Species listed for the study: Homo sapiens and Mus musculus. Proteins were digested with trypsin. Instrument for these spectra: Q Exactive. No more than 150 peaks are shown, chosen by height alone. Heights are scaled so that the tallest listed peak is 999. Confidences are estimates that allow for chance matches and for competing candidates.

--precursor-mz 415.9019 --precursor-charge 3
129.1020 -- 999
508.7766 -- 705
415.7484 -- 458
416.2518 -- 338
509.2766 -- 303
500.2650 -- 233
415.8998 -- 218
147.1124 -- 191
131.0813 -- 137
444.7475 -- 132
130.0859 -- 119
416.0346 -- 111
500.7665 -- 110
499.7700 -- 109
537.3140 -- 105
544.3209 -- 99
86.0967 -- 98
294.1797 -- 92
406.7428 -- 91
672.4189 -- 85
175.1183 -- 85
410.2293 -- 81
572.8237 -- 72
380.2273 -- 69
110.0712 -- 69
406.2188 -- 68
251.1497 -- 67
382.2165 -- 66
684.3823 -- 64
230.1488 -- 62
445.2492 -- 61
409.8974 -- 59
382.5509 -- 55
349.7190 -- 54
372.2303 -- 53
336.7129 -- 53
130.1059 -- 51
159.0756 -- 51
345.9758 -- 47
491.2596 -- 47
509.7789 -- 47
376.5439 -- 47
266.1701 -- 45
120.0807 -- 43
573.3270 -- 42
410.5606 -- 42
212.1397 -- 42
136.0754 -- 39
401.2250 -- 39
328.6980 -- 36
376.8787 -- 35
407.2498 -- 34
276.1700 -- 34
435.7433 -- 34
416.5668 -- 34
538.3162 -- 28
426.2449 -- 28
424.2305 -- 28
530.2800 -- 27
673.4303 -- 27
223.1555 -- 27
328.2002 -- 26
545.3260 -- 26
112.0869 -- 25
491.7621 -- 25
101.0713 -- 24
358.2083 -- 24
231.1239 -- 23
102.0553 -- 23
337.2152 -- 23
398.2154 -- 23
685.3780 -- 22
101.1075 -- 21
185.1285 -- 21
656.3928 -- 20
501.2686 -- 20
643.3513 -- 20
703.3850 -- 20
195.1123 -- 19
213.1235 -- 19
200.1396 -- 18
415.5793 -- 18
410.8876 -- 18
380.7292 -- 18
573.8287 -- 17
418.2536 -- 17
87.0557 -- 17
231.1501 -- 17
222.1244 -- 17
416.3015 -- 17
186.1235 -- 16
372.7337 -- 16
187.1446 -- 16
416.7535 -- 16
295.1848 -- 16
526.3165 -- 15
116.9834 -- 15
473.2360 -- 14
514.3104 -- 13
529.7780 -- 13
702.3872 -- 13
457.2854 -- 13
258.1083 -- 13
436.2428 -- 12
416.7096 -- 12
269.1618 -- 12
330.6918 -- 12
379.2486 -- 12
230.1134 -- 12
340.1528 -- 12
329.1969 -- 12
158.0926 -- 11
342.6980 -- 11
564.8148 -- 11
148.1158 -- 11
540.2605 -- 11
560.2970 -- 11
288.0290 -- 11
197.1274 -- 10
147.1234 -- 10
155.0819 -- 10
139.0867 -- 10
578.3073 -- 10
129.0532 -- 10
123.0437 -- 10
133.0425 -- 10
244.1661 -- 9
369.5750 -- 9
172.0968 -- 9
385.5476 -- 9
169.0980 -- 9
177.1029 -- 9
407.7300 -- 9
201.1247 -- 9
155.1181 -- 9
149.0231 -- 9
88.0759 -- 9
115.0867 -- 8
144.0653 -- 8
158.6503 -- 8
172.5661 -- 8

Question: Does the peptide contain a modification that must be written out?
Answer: No, nothing to report.

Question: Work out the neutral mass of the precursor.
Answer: Taking the proton mass 1.00728 off the m/z and then multiplying by 3 gives 1244.684 Da.

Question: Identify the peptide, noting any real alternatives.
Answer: TKQEVEISRR (almost certain)

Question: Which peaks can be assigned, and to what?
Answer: 86.0967 = immonium L/I | 101.0713 = immonium Q | 101.1075 = immonium K | 102.0553 = immonium E | 112.0869 = immonium R-NH3 | 158.0926 = y1-NH3 | 175.1183 = y1 | 212.1397 = b2-H2O | 213.1235 = b2-NH3 | 230.1488 = b2 | 231.1501 = b2 13C | 266.1701 = y4 2+ | 330.6918 = y5 2+ | 358.2083 = b3 | 380.2273 = y6 2+ | 380.7292 = y6 2+ 13C | 382.2165 = y9 3+ | 382.5509 = y9 3+ 13C | 401.2250 = y3-NH3 | 409.8974 = parent-H2O 3+ | 410.2293 = parent-NH3 3+ | 410.5606 = parent-NH3 3+ 13C | 415.8998 = parent 3+ | 418.2536 = y3 | 435.7433 = y7-H2O 2+ | 436.2428 = y7-H2O 2+ 13C | 444.7475 = y7 2+ | 445.2492 = y7 2+ 13C | 499.7700 = y8-H2O 2+ | 500.2650 = y8-NH3 2+ | 500.7665 = y8-NH3 2+ 13C | 501.2686 = y8-NH3 2+ 13C2 | 508.7766 = y8 2+ | 509.2766 = y8 2+ 13C | 509.7789 = y8 2+ 13C2 | 514.3104 = y4-NH3 | 572.8237 = y9 2+ | 573.3270 = y9 2+ 13C | 573.8287 = y9 2+ 13C2 | 643.3513 = y5-NH3
Probably co-isolated: SAKHIFK, charge 2, m/z 415.75; its peaks: 147.1124 = y1 | 159.0756 = b2 | 294.1797 = y2 | 424.2305 = b4 | 537.3140 = b5 | 544.3209 = y4 | 672.4189 = y5 | 684.3823 = b6